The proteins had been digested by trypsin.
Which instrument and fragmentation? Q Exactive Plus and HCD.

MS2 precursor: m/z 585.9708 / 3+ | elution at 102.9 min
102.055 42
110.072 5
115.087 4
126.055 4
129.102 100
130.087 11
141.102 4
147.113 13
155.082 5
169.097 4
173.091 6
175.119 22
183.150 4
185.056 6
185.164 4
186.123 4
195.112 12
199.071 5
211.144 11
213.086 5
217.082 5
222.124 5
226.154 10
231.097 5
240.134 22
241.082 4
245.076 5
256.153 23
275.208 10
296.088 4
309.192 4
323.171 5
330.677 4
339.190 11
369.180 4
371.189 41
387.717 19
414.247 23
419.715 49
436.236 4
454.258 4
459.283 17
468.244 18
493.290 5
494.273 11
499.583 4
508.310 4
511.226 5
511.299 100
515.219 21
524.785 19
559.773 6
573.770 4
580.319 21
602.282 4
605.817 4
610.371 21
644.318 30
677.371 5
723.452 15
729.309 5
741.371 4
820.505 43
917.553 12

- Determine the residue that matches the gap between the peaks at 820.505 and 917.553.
  The gap equals 97.048 and corresponds to proline (P), which has a residue mass of 97.053.

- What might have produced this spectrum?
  {"M(ox)RKET(ph)PPPLVPPAAR": "almost certain"}

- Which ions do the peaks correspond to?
  102.055: E immonium, 141.102: PA-CO internal, 169.097: PA internal, 175.119: y1+, 183.150: PL-CO internal, 195.112: PP internal, 211.144: PL internal, 240.134: PAA internal, 256.153: y5++, 371.189: b6-H3PO4++, 414.247: y4+, 419.715: b7-H3PO4++, 459.283: y9++, 468.244: b8-H3PO4++, 494.273: y5-NH3+, 511.299: y5+, 524.785: b9-H3PO4++, 573.770: b9++, 610.371: y6+, 644.318: b5-H3PO4+, 723.452: y7+, 741.371: b6-H3PO4+, 820.505: y8+, 917.553: y9+

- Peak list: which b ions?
  b9.

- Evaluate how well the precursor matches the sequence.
  Compared with the calculated m/z (585.9707), the error amounts to +0.2 ppm.

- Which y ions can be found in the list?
  y1, y4, y5, y6, y7, y8 and y9.